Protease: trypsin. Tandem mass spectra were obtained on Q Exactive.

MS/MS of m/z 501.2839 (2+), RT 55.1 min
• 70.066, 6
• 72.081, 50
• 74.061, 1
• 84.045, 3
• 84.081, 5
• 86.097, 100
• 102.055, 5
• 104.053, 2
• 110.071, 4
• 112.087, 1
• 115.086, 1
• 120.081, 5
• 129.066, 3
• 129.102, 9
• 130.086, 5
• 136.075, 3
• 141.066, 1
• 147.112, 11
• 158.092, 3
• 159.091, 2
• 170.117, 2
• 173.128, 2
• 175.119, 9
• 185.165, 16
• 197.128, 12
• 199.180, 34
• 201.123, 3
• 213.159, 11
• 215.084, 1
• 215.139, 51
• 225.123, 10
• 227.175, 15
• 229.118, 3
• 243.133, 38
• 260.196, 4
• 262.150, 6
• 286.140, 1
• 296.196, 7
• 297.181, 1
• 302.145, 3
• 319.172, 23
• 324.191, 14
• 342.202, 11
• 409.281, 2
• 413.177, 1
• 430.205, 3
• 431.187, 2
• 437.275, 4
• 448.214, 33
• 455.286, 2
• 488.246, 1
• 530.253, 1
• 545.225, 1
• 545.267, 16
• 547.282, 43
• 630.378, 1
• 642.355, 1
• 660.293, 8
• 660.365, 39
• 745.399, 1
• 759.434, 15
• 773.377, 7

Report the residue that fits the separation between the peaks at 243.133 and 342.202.
For a gap of 99.069, the match is valine (V), with residue mass 99.068.

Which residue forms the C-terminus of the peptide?
The residue is arginine (R).

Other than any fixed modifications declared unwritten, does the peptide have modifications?
Modifications to report: none.

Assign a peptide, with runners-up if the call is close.
ELVLVEGSR (very high)

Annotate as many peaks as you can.
72.081 -> imm V, 84.045 -> imm E-H2O, 86.097 -> imm L/I, 102.055 -> a1, 112.087 -> imm R-NH3, 158.092 -> y1-NH3, 175.119 -> y1, 185.165 -> int. LV-CO, 201.123 -> int. VE-CO, 213.159 -> int. LV, 215.139 -> a2, 225.123 -> b2-H2O, 229.118 -> int. VE, 243.133 -> b2, 262.150 -> y2, 286.140 -> int. VEG, 302.145 -> y3-NH3, 319.172 -> y3, 324.191 -> b3-H2O, 342.202 -> b3, 430.205 -> y4-H2O, 431.187 -> y4-NH3, 437.275 -> b4-H2O, 448.214 -> y4, 455.286 -> b4, 530.253 -> y5-NH3, 547.282 -> y5, 642.355 -> y6-H2O, 660.365 -> y6, 759.434 -> y7